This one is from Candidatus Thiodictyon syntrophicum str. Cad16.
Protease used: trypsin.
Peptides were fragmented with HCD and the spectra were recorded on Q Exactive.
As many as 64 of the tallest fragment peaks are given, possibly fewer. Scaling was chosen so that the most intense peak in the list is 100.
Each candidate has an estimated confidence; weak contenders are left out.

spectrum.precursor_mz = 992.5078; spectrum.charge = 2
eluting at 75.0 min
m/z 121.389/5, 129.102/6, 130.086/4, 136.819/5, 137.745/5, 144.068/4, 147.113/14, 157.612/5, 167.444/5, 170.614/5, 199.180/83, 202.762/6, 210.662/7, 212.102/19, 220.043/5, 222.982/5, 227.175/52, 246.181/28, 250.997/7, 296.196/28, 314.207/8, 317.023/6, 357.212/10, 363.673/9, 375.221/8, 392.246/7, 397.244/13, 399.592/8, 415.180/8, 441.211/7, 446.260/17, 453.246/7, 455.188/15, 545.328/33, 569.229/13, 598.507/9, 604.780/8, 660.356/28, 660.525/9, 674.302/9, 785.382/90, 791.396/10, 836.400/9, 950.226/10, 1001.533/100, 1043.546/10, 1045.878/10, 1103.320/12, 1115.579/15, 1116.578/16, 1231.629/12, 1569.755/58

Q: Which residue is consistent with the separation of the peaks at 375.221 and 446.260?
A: A residue mass of 71.037, that of alanine (A), matches the observed gap of 71.039.

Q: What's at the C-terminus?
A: Lysine, written K.

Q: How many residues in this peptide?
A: It has 18 residues.

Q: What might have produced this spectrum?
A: IISTPNQDNPLMDVAEVK [0.99]

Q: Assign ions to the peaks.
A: y1-H2O (129.102), y1-NH3 (130.086), y1 (147.113), a2 (199.180), internal PN (212.102), b2 (227.175), y2 (246.181), b3-H2O (296.196), b3 (314.207), y3-H2O (357.212), y3 (375.221), b4-H2O (397.244), internal DVAE (415.180), internal TPNQ (441.211), y4 (446.260), internal PNQD (455.188), y5 (545.328), internal PNQDN (569.229), y6 (660.356), y14++ (785.382), y7 (791.396), y9 (1001.533), y10 (1115.579), y10 isotope (1116.578), y14 (1569.755)

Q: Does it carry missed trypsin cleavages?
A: No site was missed.

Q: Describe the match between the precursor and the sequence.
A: With a calculated m/z of 992.5064, the error comes to +1.4 ppm.

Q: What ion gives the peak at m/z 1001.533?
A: The ion y9 accounts for m/z 1001.533: the last 9 residues (PLMDVAEVK), charge 1+.